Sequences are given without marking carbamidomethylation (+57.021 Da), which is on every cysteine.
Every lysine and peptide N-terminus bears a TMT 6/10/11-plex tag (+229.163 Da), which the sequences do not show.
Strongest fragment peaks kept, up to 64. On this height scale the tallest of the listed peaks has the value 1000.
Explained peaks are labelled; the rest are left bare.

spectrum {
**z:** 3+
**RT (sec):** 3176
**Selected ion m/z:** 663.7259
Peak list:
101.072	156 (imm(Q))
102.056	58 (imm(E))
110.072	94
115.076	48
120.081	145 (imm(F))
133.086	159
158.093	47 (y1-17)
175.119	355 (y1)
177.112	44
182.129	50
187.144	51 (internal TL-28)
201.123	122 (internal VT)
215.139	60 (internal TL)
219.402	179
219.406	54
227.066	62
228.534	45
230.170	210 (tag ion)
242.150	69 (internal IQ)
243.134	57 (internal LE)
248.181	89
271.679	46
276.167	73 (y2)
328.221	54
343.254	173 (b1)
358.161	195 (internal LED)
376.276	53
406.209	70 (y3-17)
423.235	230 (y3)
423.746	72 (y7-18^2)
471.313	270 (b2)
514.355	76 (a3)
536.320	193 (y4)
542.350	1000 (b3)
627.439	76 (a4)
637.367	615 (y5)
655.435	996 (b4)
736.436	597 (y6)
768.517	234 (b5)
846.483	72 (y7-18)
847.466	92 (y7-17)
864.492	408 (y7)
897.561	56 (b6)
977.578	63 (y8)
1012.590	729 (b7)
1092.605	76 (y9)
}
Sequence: LQAILEDIQVTLFTR - 0.99
Modifications: only the fixed ones
Molecular formula: C88[13C]4H154N21[15N]O26
Mass error: +2.5 ppm
Protein: Bifunctional glutamate/proline--tRNA ligase (EPRS1, P07814)
Position in protein: 1401-1415
Taxon: Homo sapiens
Precursor neutral mass: 1988.156 Da

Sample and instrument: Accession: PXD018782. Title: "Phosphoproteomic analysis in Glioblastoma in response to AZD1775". Sample organism: Homo sapiens. The peptides result from digestion with trypsin. Fragmentation mode: HCD.